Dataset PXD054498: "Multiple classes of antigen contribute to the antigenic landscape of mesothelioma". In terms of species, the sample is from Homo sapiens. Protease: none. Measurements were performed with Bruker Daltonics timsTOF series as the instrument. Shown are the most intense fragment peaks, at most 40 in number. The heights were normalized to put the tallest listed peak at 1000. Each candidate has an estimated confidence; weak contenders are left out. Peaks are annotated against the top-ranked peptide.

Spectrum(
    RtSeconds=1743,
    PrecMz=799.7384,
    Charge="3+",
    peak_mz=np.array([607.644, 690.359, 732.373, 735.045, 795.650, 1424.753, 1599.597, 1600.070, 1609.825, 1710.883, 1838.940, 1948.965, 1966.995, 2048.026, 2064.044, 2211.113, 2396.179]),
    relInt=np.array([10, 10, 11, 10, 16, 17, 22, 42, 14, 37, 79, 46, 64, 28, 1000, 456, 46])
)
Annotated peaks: 1424.753 (y13), 1609.825 (y15 +GQ), 1710.883 (y16 +T), 1838.940 (y17 +Q), 1966.995 (y18 +Q), 2064.044 (y19 +P), 2211.113 (y20 +F), 1948.965 (y18-H2O)
Possible sequences:
1) SVFPQQTGQLAELQPQDRAGAR, 90%
Precursor error: -11.0 ppm; Protein: Hepcidin (HAMP, P81172); Organism: Homo sapiens; Precursor neutral mass: 2396.193 Da